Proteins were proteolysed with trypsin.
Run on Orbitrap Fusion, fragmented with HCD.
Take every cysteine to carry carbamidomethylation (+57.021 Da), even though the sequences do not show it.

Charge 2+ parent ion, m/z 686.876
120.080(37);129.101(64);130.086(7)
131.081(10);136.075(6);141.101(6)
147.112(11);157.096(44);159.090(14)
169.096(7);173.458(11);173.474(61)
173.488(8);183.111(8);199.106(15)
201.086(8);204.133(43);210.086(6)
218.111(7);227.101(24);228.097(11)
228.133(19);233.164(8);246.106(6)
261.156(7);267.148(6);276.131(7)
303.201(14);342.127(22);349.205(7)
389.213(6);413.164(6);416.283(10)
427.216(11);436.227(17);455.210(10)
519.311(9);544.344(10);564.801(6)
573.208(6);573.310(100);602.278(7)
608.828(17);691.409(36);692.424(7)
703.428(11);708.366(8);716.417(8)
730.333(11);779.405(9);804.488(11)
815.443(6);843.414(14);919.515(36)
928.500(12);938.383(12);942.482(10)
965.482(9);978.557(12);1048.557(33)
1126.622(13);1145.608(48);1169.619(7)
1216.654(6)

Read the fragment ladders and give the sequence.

The precursor sits at m/z 686.876 with charge 2+, so the neutral mass is 1371.737 Da.

y fragments, read from the C-terminus, starting with one water and one proton (19.018):
y1 147.112: +128.094 = K
y2 204.133: +57.021 = G
y3 303.201: +99.068 = V
y4 416.283: +113.082 = L/I
y5 544.344: +128.061 = Q
y6 691.409: +147.065 = F
y7 804.488: +113.079 = L/I
y8 919.515: +115.027 = D
y9 1048.557: +129.042 = E
y10 1145.608: +97.051 = P
y11 1216.654: +71.046 = A
Gap from the last y ion to MH+: 156.09 = a gap consistent with R, or G + V

Stepping through the b ions from the N-terminus, beginning from a proton (1.007):
b ion 157.096: +156.089 = a gap consistent with R, or G + V
b ion 228.133: +71.037 = A
b ion 1169.619: +941.486 = an unassigned stretch
From the end of the b ladder to the whole peptide (MH+, less water): 185.12 = a gap consistent with G + K

Combined: (156.089 Da)APEDLFQLVGK. These steps give only the mass of each gap. Leu and Ile weigh the same, so both are written L.

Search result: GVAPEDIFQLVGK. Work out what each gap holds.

156.089 Da is GV, whose residues add up to 156.090.
Peptide mass: 1371.740 Da (calculated).

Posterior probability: 99%
Peak identities: 120.080: imm(F), 129.101: a2, 130.086: y1-17, 141.101: AP-28 internal, 147.112: y1, 157.096: b2, 169.096: AP internal, 199.106: PE-28 internal, 204.133: y2, 227.101: PE internal, 228.133: b3, 233.164: IF-28 internal, 261.156: IF internal, 276.131: FQ internal, 303.201: y3, 342.127: PED internal, 389.213: IFQ internal, 413.164: APED internal, 416.283: y4, 455.210: PEDI internal, 544.344: y5, 564.801: y10-17(2+), 573.310: y10(2+), 602.278: PEDIF internal, 608.828: y11(2+), 691.409: y6, 730.333: PEDIFQ internal, 804.488: y7, 919.515: y8, 1048.557: y9, 1145.608: y10, 1169.619: b11, 1216.654: y11